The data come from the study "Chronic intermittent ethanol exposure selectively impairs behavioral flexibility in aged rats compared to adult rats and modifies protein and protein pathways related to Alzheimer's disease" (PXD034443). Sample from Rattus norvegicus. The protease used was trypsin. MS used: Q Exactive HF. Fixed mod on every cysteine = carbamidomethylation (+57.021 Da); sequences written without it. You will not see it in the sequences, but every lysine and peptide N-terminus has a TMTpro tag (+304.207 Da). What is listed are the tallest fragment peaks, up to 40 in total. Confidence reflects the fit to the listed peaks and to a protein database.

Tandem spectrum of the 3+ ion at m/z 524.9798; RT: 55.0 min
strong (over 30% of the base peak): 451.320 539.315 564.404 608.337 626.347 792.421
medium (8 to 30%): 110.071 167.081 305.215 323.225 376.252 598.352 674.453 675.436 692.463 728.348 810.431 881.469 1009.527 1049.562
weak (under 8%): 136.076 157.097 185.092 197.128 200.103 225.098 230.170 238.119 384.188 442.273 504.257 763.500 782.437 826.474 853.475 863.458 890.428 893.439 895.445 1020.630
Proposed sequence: AYSPSAQIK
Estimated confidence: very high
Modified residues: only the fixed ones; Share of listed intensity explained: 82%; Bond coverage: 7 of 8; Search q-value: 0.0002; Observed mass: 1571.918 Da; Stretches of unproven order: P4-S5
Peak annotations: y1+ = 451.32, y2+ = 564.40, y3+ = 692.46, y4+ = 763.50, b1+ = 376.25, b2+ = 539.32, b3+ = 626.35, b5+ = 810.43, b6+ = 881.47, b7+ = 1009.53, y3-H2O+ = 674.45, y3-NH3+ = 675.44, b3-H2O+ = 608.34, b5-H2O+ = 792.42, b6-H2O+ = 863.46, a3+ = 598.35, a5+ = 782.44, a6+ = 853.48, SP-CO internal = 157.10, SP-H2O internal = 167.08, SP internal = 185.09, AQ internal = 200.10, PSAQ internal = 384.19, imm(Y) = 136.08, intact tag = 305.22